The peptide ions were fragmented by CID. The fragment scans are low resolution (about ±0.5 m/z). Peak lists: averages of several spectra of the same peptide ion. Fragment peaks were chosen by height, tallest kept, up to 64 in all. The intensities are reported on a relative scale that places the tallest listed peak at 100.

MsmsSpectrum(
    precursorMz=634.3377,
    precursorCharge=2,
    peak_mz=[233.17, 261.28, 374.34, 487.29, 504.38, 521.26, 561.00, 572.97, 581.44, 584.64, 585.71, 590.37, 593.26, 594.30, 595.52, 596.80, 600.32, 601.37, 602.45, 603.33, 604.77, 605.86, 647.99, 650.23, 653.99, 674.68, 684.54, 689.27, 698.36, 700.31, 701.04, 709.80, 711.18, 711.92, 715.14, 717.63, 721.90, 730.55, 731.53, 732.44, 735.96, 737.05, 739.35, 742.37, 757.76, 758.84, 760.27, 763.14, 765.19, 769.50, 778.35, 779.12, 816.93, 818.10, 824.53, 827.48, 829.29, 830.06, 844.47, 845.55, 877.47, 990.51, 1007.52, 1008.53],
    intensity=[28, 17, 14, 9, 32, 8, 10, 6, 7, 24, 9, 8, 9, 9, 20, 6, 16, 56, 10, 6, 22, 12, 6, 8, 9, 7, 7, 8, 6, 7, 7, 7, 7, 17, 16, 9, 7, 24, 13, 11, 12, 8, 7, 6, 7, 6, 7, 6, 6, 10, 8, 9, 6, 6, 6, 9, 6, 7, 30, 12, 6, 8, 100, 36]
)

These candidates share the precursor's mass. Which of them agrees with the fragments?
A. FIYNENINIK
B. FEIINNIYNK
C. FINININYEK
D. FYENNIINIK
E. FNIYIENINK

FIYNENINIK, listed as A. Matched ions (b and y): 9 for A, 6 for B, 7 for C, 5 for D and 5 for E.

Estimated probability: 0.99
Matched peaks: 1007.52: y8, 601.37: y5, 504.38: y8²⁺, 844.47: y7, 233.17: a2, 730.55: y6, 261.28: b2, 374.34: y3, 731.53: y6 M+1, 845.55: y7 M+1, 561.00: y9²⁺, 602.45: y5 M+1, 827.48: y7-NH3, 487.29: y4, 990.51: b8-H2O or y8-NH3, 521.26: b4-NH3, 877.47: b7-NH3